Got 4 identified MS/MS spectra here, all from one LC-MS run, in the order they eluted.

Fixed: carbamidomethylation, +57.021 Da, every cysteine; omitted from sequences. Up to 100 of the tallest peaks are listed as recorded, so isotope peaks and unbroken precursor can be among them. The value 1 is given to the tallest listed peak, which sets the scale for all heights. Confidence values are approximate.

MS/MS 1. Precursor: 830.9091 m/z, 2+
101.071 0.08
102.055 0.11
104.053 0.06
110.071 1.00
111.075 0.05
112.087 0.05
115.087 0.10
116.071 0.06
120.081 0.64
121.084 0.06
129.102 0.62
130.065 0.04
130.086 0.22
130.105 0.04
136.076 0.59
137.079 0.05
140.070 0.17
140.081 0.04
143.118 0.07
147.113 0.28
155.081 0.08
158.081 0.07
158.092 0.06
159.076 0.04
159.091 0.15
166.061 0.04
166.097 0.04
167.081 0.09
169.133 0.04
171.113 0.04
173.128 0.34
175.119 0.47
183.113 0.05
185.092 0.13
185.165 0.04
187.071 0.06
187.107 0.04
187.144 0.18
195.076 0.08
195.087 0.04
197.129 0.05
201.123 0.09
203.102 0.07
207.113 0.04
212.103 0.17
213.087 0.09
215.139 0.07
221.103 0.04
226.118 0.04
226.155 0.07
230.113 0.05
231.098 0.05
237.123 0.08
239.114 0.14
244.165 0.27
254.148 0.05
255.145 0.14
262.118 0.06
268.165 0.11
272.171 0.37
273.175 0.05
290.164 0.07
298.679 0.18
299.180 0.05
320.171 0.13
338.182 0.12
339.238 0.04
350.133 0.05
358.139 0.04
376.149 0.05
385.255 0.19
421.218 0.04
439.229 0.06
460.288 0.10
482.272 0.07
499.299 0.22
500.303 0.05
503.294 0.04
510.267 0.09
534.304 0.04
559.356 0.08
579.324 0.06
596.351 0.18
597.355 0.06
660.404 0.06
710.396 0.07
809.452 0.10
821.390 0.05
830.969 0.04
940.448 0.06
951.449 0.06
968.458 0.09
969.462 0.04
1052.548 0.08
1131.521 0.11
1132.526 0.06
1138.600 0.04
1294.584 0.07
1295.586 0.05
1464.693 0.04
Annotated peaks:
y1: 175.119
y7: 821.390
y8: 968.458
y9: 1131.521
y10: 1294.584
y12: 1464.693
b2: 197.129
b3: 254.148
y1-NH3: 158.092
a2: 169.133
a3: 226.155
int PGL: 268.165
imm H: 110.071
imm R-NH3: 112.087
imm F: 120.081
imm Y: 136.076
imm H iso1: 111.075
imm F iso1: 121.084
imm Y iso1: 137.079
y8 iso1: 969.462
y9 iso1: 1132.526
y10 iso1: 1295.586
Best match: VPGLYYFTYHASSR
Confidence: near certain
Residues the ladder does not order: V1-P2, T8-S13

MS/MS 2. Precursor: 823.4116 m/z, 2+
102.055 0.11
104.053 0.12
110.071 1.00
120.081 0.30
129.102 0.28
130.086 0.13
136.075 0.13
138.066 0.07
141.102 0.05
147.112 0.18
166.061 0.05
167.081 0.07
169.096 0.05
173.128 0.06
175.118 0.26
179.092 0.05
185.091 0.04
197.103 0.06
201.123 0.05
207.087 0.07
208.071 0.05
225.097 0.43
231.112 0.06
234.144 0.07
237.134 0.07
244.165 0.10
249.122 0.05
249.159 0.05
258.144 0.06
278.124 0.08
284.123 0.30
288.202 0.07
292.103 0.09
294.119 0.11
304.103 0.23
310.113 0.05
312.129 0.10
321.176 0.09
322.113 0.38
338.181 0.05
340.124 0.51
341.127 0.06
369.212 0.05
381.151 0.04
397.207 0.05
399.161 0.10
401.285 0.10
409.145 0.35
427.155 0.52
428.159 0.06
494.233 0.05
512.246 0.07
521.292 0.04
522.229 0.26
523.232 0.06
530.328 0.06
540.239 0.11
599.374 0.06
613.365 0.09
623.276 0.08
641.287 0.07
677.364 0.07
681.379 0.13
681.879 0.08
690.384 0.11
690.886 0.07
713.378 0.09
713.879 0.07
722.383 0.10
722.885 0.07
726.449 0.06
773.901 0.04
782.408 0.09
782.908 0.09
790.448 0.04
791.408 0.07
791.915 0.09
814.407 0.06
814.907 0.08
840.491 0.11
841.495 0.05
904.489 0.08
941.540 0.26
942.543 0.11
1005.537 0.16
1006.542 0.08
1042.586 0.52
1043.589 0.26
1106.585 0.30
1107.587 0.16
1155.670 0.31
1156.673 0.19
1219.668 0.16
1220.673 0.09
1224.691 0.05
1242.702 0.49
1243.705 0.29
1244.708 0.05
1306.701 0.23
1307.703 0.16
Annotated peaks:
y1: 175.118
y2: 288.202
y3: 401.285
y4: 530.328
y5: 677.364
y6: 790.448
y7: 904.489
y8: 1005.537
y9: 1106.585
y10: 1219.668
y11: 1306.701
y12++: 722.383
b3: 340.124
b4: 427.155
b5: 540.239
b6: 641.287
b11++: 623.276
y5-CH4SO: 613.365
y6-CH4SO: 726.449
y7-CH4SO: 840.491
y8-CH4SO: 941.540
y9-CH4SO: 1042.586
y10-CH4SO: 1155.670
y11-CH4SO: 1242.702
y12-CH4SO++: 690.384
y12-H2O++: 713.378
b3-H2O: 322.113
b4-H2O: 409.145
b5-H2O: 522.229
a3: 312.129
a4: 399.161
a5: 512.246
parent-CH4SO++: 791.408
parent-H2O++: 814.407
int SL-CO: 173.128
int SH-CO: 197.103
int SL: 201.123
int SH-H2O: 207.087
int SH: 225.097
int HSL: 338.181
imm E: 102.055
imm M: 104.053
imm H: 110.071
b3 iso1: 341.127
b4 iso1: 428.159
b5-H2O iso1: 523.232
y12-CH4SO++ iso1: 690.886
y12-H2O++ iso1: 713.879
y12++ iso1: 722.885
parent-CH4SO++ iso1: 791.915
parent-H2O++ iso1: 814.907
y7-CH4SO iso1: 841.495
y8-CH4SO iso1: 942.543
y8 iso1: 1006.542
y9-CH4SO iso1: 1043.589
y9 iso1: 1107.587
y10-CH4SO iso1: 1156.673
y10 iso1: 1220.673
y11-CH4SO iso1: 1243.705
y11-CH4SO iso2: 1244.708
y11 iso1: 1307.703
Best match: DSHSLTTNIM[+15.9949]EILR
Confidence: near certain
Residues the ladder does not order: D1-S2

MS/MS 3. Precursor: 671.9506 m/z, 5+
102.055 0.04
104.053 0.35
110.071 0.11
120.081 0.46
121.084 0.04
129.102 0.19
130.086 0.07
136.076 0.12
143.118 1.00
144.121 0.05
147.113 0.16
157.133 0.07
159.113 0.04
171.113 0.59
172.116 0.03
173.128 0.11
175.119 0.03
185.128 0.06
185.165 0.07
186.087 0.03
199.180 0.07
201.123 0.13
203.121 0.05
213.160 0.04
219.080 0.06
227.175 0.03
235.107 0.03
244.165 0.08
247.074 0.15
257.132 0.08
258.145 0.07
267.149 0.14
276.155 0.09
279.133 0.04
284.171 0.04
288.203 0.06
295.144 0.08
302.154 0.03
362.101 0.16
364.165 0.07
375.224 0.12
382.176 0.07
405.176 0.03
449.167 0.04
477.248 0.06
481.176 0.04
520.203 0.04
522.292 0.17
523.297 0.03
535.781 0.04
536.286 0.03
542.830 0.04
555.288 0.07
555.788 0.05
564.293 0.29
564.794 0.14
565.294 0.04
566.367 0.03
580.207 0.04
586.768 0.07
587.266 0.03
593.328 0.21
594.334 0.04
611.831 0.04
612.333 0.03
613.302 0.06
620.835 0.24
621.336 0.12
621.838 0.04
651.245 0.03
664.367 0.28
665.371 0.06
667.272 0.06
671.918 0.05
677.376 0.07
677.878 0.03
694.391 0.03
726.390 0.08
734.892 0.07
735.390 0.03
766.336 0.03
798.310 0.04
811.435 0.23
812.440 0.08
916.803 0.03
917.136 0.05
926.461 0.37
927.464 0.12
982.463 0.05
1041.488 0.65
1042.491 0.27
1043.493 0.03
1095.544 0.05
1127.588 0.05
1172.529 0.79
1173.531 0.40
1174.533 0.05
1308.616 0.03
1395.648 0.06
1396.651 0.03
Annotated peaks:
y1: 147.113
y2: 284.171
y6: 613.302
y7: 726.390
y10++: 535.781
y11: 1127.588
y11++: 564.293
y12++: 620.835
y13++: 677.376
y14++: 734.892
y27+++: 916.803
b2: 295.144
b3: 382.176
y1-H2O: 129.102
y1-NH3: 130.086
y11-H2O++: 555.288
y12-H2O++: 611.831
b3-H2O: 364.165
b4-H2O: 477.248
a2: 267.149
int LSG: 258.145
imm E: 102.055
imm H: 110.071
imm F: 120.081
imm F iso1: 121.084
y10++ iso1: 536.286
y11-H2O++ iso1: 555.788
y11++ iso1: 564.794
y11++ iso2: 565.294
y12-H2O++ iso1: 612.333
y12++ iso1: 621.336
y12++ iso2: 621.838
y13++ iso1: 677.878
y14++ iso1: 735.390
y27+++ iso1: 917.136
Best match: FFSLLSGSLNSHGLELNADILGTDKINSGAHK
Confidence: very likely
Residues the ladder does not order: S6-A18, T23-K25, N27-A30
Likely interfering peptide: AVMDDFAAFVEK [z=2] - b2 171.113, y2 276.155, b3 302.154, y3 375.224, y4 522.292, y5 593.328, y6 664.367, y7 811.435, y8 926.461, y9 1041.488, y10 1172.529

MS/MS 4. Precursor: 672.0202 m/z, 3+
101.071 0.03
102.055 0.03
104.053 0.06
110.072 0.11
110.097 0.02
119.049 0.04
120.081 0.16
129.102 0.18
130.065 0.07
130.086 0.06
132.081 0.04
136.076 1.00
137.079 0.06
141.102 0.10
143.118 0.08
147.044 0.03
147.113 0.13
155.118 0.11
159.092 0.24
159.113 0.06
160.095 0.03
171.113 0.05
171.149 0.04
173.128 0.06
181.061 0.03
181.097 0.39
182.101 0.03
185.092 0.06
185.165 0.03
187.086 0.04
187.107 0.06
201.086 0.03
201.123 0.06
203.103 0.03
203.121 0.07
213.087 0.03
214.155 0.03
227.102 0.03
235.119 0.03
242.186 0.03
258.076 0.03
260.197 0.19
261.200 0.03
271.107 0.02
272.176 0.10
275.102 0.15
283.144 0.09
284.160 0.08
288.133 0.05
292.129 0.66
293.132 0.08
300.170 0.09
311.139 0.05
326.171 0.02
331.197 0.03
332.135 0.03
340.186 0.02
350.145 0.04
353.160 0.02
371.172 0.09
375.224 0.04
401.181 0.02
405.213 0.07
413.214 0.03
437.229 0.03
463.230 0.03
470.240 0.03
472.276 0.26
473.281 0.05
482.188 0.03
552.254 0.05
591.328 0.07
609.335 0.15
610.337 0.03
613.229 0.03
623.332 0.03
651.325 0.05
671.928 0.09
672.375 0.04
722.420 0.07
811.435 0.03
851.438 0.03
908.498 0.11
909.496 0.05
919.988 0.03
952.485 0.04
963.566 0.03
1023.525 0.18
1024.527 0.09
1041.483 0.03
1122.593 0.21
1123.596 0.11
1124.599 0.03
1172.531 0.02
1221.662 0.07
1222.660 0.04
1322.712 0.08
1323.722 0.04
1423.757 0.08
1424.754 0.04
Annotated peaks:
y1: 147.113
y2: 260.197
y3: 375.224
y4: 472.276
y5: 609.335
y6: 722.420
y7: 908.498
y8: 1023.525
y9: 1122.593
y10: 1221.662
y11: 1322.712
y12: 1423.757
b2: 292.129
b3: 405.213
y1-H2O: 129.102
y1-NH3: 130.086
y2-H2O: 242.186
y5-H2O: 591.328
b2-NH3: 275.102
int TV-CO: 173.128
int PD-CO: 185.092
int TV: 201.123
int TT: 203.103
int PD: 213.087
int HP: 235.119
int IW-CO: 272.176
int WT: 288.133
int IW: 300.170
int PDL: 326.171
int HPD: 350.145
int VDW: 401.181
int WIH: 437.229
int IHPD: 463.230
int DWIH: 552.254
imm Q: 101.071
imm H: 110.072
imm Y: 136.076
imm W: 159.092
imm Y iso1: 137.079
imm W iso1: 160.095
y2 iso1: 261.200
b2 iso1: 293.132
y4 iso1: 473.281
y5 iso1: 610.337
y7 iso1: 909.496
y8 iso1: 1024.527
y9 iso1: 1123.596
y9 iso2: 1124.599
y10 iso1: 1222.660
y11 iso1: 1323.722
y12 iso1: 1424.754
Best match: YQIWTTVVDWIHPDLK
Confidence: near certain
Residues the ladder does not order: Y1-Q2

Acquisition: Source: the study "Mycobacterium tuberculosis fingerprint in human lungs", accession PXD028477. Organisms in this study: Homo sapiens and Mycobacterium tuberculosis H37Rv. EBC lyophilised; 35 µg protein in 5% SDS, TCEP/chloroacetamide, S-Trap trypsin digestion; nanoLC C18 50 cm, 60 min gradient, Q Exactive HF-X DDA top12 HCD; Mascot search against human and M. tuberculosis H37Rv. The sample: material: exhaled breath condensate; extract: total protein, trypsin digest. Peptides were generated by digestion with trypsin. Tandem mass spectra were obtained on Q Exactive HF-X.